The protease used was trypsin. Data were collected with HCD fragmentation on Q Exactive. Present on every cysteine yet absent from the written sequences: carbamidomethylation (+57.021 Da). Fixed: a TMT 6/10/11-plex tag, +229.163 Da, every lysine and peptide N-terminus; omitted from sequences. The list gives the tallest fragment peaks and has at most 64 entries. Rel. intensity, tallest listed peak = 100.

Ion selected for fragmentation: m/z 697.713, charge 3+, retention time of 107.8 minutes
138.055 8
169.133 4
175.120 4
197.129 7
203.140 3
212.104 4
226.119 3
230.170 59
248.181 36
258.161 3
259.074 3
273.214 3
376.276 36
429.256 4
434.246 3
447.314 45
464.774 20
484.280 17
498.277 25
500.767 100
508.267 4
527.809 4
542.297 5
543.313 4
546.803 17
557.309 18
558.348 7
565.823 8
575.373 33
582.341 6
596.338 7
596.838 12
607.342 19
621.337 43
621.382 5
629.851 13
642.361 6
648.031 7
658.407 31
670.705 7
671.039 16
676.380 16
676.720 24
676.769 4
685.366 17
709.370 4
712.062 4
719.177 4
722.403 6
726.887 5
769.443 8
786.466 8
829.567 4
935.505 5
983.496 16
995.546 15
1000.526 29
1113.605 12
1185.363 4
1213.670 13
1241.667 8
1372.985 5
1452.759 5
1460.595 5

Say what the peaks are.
{"b6(2+)": 500.767, "tag ion": 230.170, "y2": 447.314, "b8(2+)": 621.337, "y1": 376.276, "y3": 575.373, "y4-64": 658.407, "b6": 1000.526, "prec-64(3+) isotope": 676.720, "b7(2+)": 557.309, "b9(2+)": 685.366, "prec-64(3+)": 676.380, "b6-17": 983.496, "a8": 1213.670, "b7": 1113.605, "b8": 1241.667, "y5-64": 786.466, "y3-17": 558.348, "y4": 722.403, "b10-64": 1452.759, "b5-18(2+)": 434.246, "b2(2+)": 258.161}

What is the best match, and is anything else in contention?
#1 ERLEQDLQQM[Oxidation]QAK	confident, 99%